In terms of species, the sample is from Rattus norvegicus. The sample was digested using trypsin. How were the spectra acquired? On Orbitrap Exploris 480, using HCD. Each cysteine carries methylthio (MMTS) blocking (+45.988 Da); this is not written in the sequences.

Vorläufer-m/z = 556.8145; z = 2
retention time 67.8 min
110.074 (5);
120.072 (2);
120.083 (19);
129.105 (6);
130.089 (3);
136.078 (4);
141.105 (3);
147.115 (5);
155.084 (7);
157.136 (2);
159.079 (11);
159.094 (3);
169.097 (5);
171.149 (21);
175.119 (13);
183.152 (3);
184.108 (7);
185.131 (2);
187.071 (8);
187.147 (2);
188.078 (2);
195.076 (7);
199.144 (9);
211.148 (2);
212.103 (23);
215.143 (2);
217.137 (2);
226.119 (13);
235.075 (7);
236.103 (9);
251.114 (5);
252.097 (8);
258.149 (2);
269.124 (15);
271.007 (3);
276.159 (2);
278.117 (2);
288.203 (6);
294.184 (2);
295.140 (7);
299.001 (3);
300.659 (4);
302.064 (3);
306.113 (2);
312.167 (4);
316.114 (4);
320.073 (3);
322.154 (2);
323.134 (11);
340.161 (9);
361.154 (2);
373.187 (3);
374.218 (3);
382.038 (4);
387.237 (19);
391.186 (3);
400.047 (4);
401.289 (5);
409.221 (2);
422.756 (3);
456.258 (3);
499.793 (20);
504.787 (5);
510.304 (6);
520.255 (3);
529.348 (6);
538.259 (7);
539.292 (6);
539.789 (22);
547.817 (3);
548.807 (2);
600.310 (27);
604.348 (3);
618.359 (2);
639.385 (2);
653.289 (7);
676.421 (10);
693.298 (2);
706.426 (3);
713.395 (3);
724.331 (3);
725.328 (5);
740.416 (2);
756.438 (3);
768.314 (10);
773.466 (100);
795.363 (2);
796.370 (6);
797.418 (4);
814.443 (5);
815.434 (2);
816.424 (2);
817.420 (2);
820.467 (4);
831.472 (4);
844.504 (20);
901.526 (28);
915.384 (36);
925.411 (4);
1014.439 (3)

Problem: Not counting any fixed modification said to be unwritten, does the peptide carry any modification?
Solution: No, nothing to report.

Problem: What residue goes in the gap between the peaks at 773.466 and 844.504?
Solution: Gap of 71.038 observed, consistent with residue mass 71.037 for alanine (A).

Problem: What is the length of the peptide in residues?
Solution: A total of 10 residues.

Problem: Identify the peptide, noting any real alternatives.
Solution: NPGAPFQIIR (very high, 99%)

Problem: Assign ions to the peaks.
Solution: 169.10 (internal AP), 175.12 (y(1)), 184.11 (a(2)), 195.08 (b(2)-NH3), 212.10 (b(2)), 226.12 (internal PGA), 251.11 (b(3)-H2O), 252.10 (b(3)-NH3), 269.12 (b(3)), 288.20 (y(2)), 312.17 (a(4)), 322.15 (b(4)-H2O), 323.13 (b(4)-NH3), 340.16 (b(4)), 373.19 (internal PFQ), 387.24 (y(6)²⁺), 401.29 (y(3)), 422.76 (y(7)²⁺), 499.79 (y(9)²⁺), 529.35 (y(4)), 676.42 (y(5)), 756.44 (y(6)-NH3), 773.47 (y(6)), 844.50 (y(7)), 901.53 (y(8))
Apparently also in the isolation window: VVFDDTFDR (2+), giving 199.14 (b(2)), 538.26 (y(4)), 653.29 (y(5)), 768.31 (y(6)), 915.38 (y(7))